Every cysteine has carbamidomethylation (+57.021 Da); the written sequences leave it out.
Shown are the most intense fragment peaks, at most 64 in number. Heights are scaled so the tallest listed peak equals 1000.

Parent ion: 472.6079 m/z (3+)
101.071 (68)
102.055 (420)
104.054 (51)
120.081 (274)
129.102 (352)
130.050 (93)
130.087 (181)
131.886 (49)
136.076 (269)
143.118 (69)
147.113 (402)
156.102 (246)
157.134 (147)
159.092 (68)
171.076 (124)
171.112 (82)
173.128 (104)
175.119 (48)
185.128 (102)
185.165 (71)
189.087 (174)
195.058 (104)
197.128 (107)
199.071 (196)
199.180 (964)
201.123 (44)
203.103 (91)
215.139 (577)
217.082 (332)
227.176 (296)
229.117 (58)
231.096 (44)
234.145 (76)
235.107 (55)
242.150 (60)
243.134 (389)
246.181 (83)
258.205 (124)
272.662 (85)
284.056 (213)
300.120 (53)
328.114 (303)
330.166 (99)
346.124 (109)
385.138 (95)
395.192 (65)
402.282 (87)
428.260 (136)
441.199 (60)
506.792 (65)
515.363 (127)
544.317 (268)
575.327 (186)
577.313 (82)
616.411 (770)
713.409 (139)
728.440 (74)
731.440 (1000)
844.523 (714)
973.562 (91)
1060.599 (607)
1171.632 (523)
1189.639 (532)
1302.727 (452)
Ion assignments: y1 +K at 147.113, y2 +V at 246.181, y3 +R at 402.282, y4 +L at 515.363, y5 +T at 616.411, y6 +D at 731.440, y7 +L at 844.523, y8 +E at 973.562, y9 +S at 1060.599, y10 +E at 1189.639, y11 +L at 1302.727, b2 +IL at 227.176, y1-H2O at 129.102, y1-NH3 at 130.087, y10-H2O at 1171.632, b10-NH3^2 at 577.313, a2 at 199.180, internal ES-CO at 189.087, internal TL-H2O at 197.128, internal ES-H2O at 199.071, internal LD-CO at 201.123, internal TL at 215.139, internal ES at 217.082, internal LD at 229.117, internal LE at 243.134, internal ESE-H2O at 328.114, internal LES at 330.166, internal ESE at 346.124, E immonium at 102.055
Likeliest peptide: ILESELDTLRVK (0.99)
Chemical formula: C62H110N16O21; Explained intensity: 72%; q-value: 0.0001; Source protein: Periplakin isoform X1 (ppl, A0AC58IPA3); Residues: 974-985; Species: Danio rerio; Measured neutral mass: 1414.802 Da

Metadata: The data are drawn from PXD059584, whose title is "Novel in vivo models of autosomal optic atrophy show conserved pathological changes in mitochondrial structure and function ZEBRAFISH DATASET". The sample was taken from Danio rerio. Digestion was done with trypsin. MS used: Q Exactive. Note that fragments of known charge are reported as if singly charged.